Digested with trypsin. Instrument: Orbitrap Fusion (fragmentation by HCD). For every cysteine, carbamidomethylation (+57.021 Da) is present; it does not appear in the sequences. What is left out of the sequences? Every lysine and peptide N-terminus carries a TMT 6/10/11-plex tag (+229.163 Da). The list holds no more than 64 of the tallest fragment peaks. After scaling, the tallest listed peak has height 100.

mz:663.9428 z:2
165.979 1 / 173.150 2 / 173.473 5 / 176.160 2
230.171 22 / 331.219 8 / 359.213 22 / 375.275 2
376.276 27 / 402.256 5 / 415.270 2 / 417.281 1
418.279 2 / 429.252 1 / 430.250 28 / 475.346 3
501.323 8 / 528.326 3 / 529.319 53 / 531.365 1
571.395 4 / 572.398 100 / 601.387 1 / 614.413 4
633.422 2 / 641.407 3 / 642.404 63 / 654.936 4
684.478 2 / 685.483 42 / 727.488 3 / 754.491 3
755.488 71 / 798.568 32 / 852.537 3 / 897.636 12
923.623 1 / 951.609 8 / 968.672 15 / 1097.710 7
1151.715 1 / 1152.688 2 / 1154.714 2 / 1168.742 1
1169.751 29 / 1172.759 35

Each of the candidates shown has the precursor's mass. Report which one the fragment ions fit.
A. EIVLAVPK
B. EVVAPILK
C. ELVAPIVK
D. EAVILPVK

Candidate D: EAVILPVK. Matched b and y ions stand at 6 for A, 4 for B, 8 for C and 14 for D.

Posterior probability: 0.99
Annotation: 230.171: intact tag, 331.219: a1, 359.213: b1, 376.276: y1, 402.256: a2, 430.250: b2, 475.346: y2, 501.323: a3, 529.319: b3, 572.398: y3, 614.413: a4, 642.404: b4, 654.936: parent-H2O++, 685.483: y4, 727.488: a5, 755.488: b5, 798.568: y5, 852.537: b6, 897.636: y6, 951.609: b7, 968.672: y7